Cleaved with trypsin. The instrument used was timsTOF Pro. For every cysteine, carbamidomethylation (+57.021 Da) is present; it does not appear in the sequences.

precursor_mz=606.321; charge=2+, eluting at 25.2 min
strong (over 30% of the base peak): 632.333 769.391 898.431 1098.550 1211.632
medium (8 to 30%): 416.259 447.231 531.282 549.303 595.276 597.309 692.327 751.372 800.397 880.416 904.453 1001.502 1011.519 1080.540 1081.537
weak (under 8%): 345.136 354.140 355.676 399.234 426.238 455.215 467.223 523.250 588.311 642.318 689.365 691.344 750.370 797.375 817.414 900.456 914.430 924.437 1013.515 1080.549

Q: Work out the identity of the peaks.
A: y6 (769.391) | y5 (632.333) | y9 (1098.550) | y7 (898.431) | p (1211.632) | y8 (1011.519) | y4 (531.282) | y3 (416.259) | y7-H2O (880.416) | y9-H2O (1080.540) | p-H2O^2+ (597.309) | b8 (924.437) | internal HTD (354.140) | internal TDQ (345.136) | y3-NH3 (399.234) | internal SLEH (467.223)

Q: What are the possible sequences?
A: ISLEHTDQIR
How sure: almost certain, 99%

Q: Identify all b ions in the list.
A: b8.

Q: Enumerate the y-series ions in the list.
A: y3, y4, y5, y6, y7, y8 and y9.